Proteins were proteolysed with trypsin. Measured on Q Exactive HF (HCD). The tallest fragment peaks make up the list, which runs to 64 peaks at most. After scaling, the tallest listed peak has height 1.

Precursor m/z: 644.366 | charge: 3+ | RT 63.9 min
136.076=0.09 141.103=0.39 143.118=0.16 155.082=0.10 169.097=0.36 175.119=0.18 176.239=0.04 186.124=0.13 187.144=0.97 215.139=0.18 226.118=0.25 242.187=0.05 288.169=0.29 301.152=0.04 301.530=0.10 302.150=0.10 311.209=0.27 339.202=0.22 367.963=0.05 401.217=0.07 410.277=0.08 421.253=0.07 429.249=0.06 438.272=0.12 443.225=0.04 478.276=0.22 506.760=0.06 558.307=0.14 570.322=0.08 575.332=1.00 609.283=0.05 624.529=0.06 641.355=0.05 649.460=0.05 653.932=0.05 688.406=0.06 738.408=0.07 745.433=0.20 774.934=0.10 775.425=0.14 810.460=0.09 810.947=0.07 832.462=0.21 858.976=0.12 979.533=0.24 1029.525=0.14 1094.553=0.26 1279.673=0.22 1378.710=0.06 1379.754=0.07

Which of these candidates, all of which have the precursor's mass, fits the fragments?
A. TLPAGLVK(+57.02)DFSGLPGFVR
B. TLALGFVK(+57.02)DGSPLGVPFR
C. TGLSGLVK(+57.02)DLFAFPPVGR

TLPAGLVK(+57.02)DFSGLPGFVR (A).

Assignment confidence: 90%
Peak annotations: internal PA-CO at 141.103 | internal PG at 155.082 | internal PA at 169.097 | y1 at 175.119 | a2 at 187.144 | b2 at 215.139 | internal PAG at 226.118 | y5(2+) at 288.169 | internal K(+57.02)D at 301.152 | internal PGF at 302.150 | internal LPAG at 339.202 | internal PGFV at 401.217 | y3 at 421.253 | internal PAGLV at 438.272 | y4 at 478.276 | y5-NH3 at 558.307 | y5 at 575.332 | y6 at 688.406 | y7 at 745.433 | y14(2+) at 774.934 | y15(2+) at 810.460 | y8 at 832.462 | y16(2+) at 858.976 | y9 at 979.533 | y10 at 1094.553 | y11 at 1279.673